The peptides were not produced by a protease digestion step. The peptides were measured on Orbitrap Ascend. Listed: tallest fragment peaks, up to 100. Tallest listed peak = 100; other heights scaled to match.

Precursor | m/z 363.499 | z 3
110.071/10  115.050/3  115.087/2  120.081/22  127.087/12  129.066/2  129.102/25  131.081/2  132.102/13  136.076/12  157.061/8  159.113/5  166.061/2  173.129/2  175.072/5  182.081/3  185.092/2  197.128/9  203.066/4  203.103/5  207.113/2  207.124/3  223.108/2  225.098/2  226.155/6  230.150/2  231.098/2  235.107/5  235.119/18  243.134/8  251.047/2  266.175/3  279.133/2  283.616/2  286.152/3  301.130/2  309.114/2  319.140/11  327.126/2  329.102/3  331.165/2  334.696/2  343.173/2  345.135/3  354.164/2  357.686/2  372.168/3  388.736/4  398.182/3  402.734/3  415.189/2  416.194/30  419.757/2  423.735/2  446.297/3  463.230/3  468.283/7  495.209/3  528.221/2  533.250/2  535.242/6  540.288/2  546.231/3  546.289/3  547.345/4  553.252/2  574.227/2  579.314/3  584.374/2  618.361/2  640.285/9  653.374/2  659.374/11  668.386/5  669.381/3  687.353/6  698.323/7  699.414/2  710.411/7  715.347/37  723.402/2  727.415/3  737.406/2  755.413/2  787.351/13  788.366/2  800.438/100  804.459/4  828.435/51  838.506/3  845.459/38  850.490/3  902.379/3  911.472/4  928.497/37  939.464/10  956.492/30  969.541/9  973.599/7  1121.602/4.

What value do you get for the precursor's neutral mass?
The m/z less the proton mass (1.00728), all multiplied by 3, is 1087.475 Da.

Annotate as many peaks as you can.
imm. H at 110.071, imm. F at 120.081, imm. Y at 136.076, a2 at 159.113, y1 at 182.081, y2-H2O at 301.130, y2 at 319.140, y3-H2O at 398.182, y3 at 416.194, y8²⁺ at 495.209, y4-H2O at 535.242, y4 at 553.252, y5 at 640.285, y6 at 787.351, y7 at 902.379

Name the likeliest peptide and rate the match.
VSDFSHPHY
Posterior probability: 99%

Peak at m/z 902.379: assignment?
That's y7 at m/z 902.379, in other words the last 7 residues (DFSHPHY), charge 1+.